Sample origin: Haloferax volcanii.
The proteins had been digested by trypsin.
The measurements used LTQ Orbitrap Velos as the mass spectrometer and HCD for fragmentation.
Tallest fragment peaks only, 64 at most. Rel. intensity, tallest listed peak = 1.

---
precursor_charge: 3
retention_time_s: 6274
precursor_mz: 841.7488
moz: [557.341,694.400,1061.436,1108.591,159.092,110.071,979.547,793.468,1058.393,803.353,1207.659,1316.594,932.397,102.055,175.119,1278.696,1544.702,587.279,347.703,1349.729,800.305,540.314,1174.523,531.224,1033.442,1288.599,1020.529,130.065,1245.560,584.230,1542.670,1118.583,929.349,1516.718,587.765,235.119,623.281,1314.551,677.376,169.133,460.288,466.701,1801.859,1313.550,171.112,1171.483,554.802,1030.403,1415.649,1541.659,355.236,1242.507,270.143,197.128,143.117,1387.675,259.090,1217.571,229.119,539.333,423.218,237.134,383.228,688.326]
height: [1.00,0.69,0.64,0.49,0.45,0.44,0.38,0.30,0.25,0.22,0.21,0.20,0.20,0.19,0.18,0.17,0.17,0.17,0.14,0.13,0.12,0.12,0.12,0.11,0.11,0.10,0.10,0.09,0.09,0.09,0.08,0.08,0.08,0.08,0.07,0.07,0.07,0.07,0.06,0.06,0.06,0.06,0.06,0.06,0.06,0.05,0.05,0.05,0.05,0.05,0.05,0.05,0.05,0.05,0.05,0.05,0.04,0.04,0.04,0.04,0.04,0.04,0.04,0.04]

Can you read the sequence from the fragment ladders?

For the precursor at m/z 841.7488 in charge state 3+, the neutral mass is 2522.225 Da.

From a start of water plus a proton (19.018), the y ions read from the C-terminal end:
y1 175.119: +156.101 = R
y? 460.288: +285.169 = a gap, left open
y? 557.341: +97.053 = P
y? 694.400: +137.059 = H
y? 793.468: +99.068 = V
y? 979.547: +186.079 = W
y? 1108.591: +129.044 = E
y? 1207.659: +99.068 = V
y? 1278.696: +71.037 = A
y? 1349.729: +71.033 = A
Last y -> MH+ (whole peptide): 1173.50 = a gap, left open

b ladder, read from the N-terminal end, beginning with a proton (1.007):
b? 587.279: +586.272 = a gap, left open
b? 688.326: +101.047 = T
b? 803.353: +115.027 = D
b? 932.397: +129.044 = E
b? 1061.436: +129.039 = E
b? 1174.523: +113.087 = L/I
b? 1245.560: +71.037 = A
b? 1316.594: +71.034 = A
b? 1544.702: +228.108 = maybe D + L/I, or E + V, or M + P; order not shown

Sequence with mass gaps: <586.272>TDEELAAVEWVHP<285.169>R. L is written for L/I.

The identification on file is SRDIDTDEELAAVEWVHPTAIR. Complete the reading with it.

- SRDID: calculated 586.271, observed 586.272
- TAI: calculated 285.169, observed 285.169
Whole peptide: calculated 2522.240 Da, measured 2522.225.

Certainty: 90%
Ion assignments: 175.119 y1, 460.288 y4, 557.341 y5, 694.400 y6, 347.703 y6^2, 793.468 y7, 979.547 y8, 1108.591 y9, 554.802 y9^2, 1207.659 y10, 1278.696 y11, 1349.729 y12, 587.279 b5, 688.326 b6, 803.353 b7, 932.397 b8, 466.701 b8^2, 1061.436 b9, 531.224 b9^2, 1174.523 b10, 587.765 b10^2, 1245.560 b11, 623.281 b11^2, 1316.594 b12, 1544.702 b14, 539.333 y5-18, 540.314 y5-17, 677.376 y6-17, 1033.442 a9, 1217.571 a11, 1288.599 a12, 1516.718 a14, 143.117 internal-AV-28, 171.112 internal-AV, 229.119 internal-DI, 235.119 internal-HP, 237.134 internal-VH, 259.090 internal-EE, 270.143 internal-PTA, 355.236 internal-LAAV, 383.228 internal-PTAI, 102.055 imm. E, 110.071 imm. H, 159.092 imm. W